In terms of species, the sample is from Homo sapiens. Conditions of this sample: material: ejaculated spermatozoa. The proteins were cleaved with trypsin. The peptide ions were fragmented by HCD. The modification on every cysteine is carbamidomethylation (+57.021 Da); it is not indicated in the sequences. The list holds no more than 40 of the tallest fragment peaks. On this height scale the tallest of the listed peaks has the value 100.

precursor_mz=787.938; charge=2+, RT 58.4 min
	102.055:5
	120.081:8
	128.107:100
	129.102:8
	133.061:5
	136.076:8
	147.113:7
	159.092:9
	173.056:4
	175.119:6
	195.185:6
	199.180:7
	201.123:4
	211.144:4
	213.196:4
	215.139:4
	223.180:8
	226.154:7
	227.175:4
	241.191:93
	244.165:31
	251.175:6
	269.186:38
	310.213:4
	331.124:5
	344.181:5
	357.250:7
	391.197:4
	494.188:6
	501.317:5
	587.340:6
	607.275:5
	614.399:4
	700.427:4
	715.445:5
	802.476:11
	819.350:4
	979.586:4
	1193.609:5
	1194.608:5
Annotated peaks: 102.06 imm. E; 128.11 a1+; 129.10 y1-H2O+; 136.08 imm. Y; 147.11 y1+; 199.18 internal IL-CO; 201.12 internal LS; 211.14 internal LP; 215.14 internal LT; 226.15 y2-H2O+; 227.18 internal IL; 241.19 a2+; 244.17 y2+; 251.18 b2-H2O+; 269.19 b2+; 331.12 internal SEN; 344.18 internal LTE; 357.25 y3+; 391.20 internal NYL; 494.19 internal SENY; 587.34 y5+; 700.43 y6+; 1193.61 y10+; 1194.61 y10+ iso1
Call: (+42.01)-LILSENYLTELPK
Estimated probability: 99%
PTMs: acetylation on the N-terminus; Elemental formula: C73H119N15O23; Monoisotopic mass: 1573.8603 Da; Source protein: Leucine-rich repeat-containing protein 37B (LRRC37B, Q96QE4); Position in protein: 584-596; Order not shown by the fragments: L1-I2, S4-Y7, T9-E10